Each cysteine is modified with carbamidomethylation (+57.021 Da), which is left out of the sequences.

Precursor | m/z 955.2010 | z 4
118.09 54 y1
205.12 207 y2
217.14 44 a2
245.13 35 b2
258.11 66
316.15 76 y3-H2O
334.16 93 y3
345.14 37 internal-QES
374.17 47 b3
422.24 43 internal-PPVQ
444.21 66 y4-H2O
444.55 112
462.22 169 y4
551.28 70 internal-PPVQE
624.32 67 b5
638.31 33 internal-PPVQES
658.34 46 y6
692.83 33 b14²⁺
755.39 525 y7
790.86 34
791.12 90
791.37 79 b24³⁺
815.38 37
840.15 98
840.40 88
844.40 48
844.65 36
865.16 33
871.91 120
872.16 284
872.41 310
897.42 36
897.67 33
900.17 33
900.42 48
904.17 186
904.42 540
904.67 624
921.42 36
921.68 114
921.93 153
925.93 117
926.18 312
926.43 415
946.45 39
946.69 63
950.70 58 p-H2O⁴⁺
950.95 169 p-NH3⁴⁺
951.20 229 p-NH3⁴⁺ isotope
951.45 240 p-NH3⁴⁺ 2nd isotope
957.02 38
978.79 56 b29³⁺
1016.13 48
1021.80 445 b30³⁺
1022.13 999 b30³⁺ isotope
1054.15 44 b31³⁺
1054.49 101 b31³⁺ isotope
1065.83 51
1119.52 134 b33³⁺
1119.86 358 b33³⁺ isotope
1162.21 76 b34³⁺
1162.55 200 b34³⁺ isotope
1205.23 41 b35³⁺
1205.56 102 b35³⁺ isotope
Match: LMELHGEGSSSGKATGDETGAKVERADGYEPPVQESV [very likely]
Modifications: none
Molecular formula: C159H253N45O62S
Calculated monoisotopic mass: 3816.7748 Da
Mass error: +0.0 ppm
Intensity explained: 54%
Protein: Small ribosomal subunit protein eS1 (RPS3A, P61247)
Residues: 228-264
Precursor neutral mass: 3816.775 Da

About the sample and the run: The analysed material came from Homo sapiens. Sample conditions: clinical group: histologically normal; time: fetal; material: ovary; extract: basic reversed-phase peptide fractionation; method: basic reversed-phase fractionation, LTQ Orbitrap Velos; fraction: 13. The spectra were recorded with HCD fragmentation.